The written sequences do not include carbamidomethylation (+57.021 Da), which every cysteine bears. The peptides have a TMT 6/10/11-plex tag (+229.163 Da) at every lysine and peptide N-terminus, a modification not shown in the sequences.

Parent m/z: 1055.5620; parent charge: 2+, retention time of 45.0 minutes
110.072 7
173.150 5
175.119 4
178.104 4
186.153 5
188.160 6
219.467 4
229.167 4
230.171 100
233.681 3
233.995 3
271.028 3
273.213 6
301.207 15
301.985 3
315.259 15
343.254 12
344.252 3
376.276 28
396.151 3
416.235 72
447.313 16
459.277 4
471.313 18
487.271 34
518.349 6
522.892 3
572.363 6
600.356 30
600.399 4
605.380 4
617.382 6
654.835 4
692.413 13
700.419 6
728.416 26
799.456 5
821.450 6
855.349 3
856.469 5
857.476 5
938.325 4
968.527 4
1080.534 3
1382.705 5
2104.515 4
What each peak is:
230.171,cleaved tag
273.213,a1+
301.207,b1+
376.276,y1+
416.235,b2+
447.313,y2+
459.277,a3+
487.271,b3+
518.349,y3+
572.363,a4+
600.356,b4+
605.380,y4+
692.413,y5+
700.419,a5+
728.416,b5+
799.456,b6+
821.450,y6+
856.469,b7+
857.476,b7+ 13C
968.527,y7+
1382.705,y12+
Proposed peptide: ADALQAGASQFESSAAK, very high, 99%
Mods: only the fixed ones | Formula: C85[13C]8H150N22[15N]2O31 | Precursor mass error: -0.6 ppm | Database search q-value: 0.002 | Protein match: Vesicle-associated membrane protein 1 (Vamp1, Q62442) | Residues: 69-85 | Observed mass: 2109.109 Da | Residues whose order the peaks leave open: A8-Q10

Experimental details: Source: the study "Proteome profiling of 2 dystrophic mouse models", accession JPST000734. In terms of species, the sample is from Mus musculus. Sample details: strain: C57BL/6 background; material: tibialis anterior muscle; health: mixed: healthy and Duchenne muscular dystrophy models; time: 80 weeks of age; multiplexed genotypes: wild type, mdx, mdx52 (3 mice each); fraction: IEF fraction 35. Protein digestion was performed with trypsin. Instrument: Q Exactive; fragmentation: HCD.